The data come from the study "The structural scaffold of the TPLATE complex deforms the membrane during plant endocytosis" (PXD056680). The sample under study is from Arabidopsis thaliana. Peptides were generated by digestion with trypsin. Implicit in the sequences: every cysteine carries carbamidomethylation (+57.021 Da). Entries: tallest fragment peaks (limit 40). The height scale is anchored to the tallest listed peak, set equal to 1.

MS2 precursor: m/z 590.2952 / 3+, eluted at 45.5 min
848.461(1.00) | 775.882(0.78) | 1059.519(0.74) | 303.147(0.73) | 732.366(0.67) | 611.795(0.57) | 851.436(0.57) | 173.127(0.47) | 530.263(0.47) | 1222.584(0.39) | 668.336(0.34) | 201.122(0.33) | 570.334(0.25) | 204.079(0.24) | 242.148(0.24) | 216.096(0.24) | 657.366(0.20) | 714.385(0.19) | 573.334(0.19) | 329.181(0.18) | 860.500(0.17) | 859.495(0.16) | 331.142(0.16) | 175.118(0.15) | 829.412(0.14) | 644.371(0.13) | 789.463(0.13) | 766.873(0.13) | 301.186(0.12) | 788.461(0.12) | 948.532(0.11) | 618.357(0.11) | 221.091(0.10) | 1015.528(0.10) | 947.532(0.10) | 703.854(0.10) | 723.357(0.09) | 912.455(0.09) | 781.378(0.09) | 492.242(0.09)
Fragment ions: {"175.12": "y1 +R", "570.33": "y5", "657.37": "y6 +S", "329.18": "y6++", "714.39": "y7 +G", "829.41": "y8 +D"}
Leading candidate: GLSGALYFMDGSPQAVR
How sure: high, 90%
Molecular formula: C78H121N21O24S
Calculated mass: 1767.8614 Da
Precursor error: +1.3 ppm
Share of listed intensity explained: 10%
Neutral mass: 1767.864 Da
Specificity: one end was not made by the enzyme
Order not shown by the fragments: G1-M9, P13-V16